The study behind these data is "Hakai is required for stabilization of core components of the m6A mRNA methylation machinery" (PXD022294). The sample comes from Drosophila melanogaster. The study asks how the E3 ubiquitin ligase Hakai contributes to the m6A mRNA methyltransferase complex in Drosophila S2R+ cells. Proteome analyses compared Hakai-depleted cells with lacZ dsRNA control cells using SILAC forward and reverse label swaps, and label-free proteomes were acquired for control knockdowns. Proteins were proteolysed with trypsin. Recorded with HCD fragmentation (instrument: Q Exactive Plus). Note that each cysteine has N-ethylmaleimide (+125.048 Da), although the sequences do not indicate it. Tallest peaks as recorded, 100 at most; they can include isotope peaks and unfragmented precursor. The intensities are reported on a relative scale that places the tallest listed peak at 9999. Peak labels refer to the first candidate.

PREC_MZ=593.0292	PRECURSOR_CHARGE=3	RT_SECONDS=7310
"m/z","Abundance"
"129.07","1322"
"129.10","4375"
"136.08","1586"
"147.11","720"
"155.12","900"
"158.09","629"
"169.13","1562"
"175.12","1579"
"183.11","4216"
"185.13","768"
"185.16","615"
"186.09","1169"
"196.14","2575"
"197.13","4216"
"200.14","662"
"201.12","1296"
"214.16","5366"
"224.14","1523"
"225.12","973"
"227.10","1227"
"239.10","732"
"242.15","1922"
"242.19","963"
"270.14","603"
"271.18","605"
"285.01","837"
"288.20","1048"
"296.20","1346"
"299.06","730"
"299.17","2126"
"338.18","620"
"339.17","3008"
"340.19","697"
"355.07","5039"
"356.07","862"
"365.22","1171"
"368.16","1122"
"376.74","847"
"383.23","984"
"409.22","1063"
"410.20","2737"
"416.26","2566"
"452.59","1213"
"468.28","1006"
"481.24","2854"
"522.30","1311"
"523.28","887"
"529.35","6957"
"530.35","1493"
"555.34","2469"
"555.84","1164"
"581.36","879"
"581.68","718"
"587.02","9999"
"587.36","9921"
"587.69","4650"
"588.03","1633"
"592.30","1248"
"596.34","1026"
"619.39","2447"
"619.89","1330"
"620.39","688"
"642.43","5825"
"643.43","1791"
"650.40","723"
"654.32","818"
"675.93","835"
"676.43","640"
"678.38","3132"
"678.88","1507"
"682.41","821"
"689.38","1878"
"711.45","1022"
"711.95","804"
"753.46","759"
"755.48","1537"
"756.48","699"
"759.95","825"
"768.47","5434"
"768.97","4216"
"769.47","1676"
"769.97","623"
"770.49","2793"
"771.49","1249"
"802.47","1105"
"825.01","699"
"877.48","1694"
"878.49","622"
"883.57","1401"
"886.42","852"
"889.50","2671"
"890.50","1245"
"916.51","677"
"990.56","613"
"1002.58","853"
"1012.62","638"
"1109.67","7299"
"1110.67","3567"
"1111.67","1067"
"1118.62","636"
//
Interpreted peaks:
175.12 y1
288.20 y2
416.26 y3
529.35 y4
642.43 y5
770.49 y6
883.57 y7
1012.62 y8
1109.67 y9
555.34 y9^2+
619.39 y10^2+
675.93 y11^2+
711.45 y12^2+
768.47 y13^2+
825.01 y14^2+
242.15 b2
158.09 y1-NH3
271.18 y2-NH3
753.46 y6-NH3
759.95 y13-NH3^2+
224.14 b2-H2O
225.12 b2-NH3
338.18 b3-H2O
339.17 b3-NH3
409.22 b4-H2O
410.20 b4-NH3
522.30 b5-H2O
523.28 b5-NH3
650.40 b6-H2O
877.48 b8-NH3
990.56 b9-NH3
1118.62 b10-NH3
214.16 a2
587.02 prec-H2O^3+
185.13 internal AL
186.09 internal NA
227.10 internal PE
242.19 internal LK
299.17 internal INA
340.19 internal PEL
468.28 internal LKPE
530.35 y4 isotope
555.84 y9^2+ isotope
587.36 prec-H2O^3+ isotope
587.69 prec-H2O^3+ 2nd isotope
588.03 prec-H2O^3+ 3rd isotope
619.89 y10^2+ isotope
620.39 y10^2+ 2nd isotope
643.43 y5 isotope
676.43 y11^2+ isotope
711.95 y12^2+ isotope
768.97 y13^2+ isotope
769.47 y13^2+ 2nd isotope
769.97 y13^2+ 3rd isotope
771.49 y6 isotope
878.49 b8-NH3 isotope
1110.67 y9 isotope
1111.67 y9 2nd isotope
Candidate peptides: {"QINALKPELQILQLR": "99%"}
Mods: none
Elemental formula: C80H141N23O22
Monoisotopic mass: 1776.0622 Da
Share of listed intensity explained: 66%
Bond coverage: 14 of 14
Precursor neutral mass: 1776.066 Da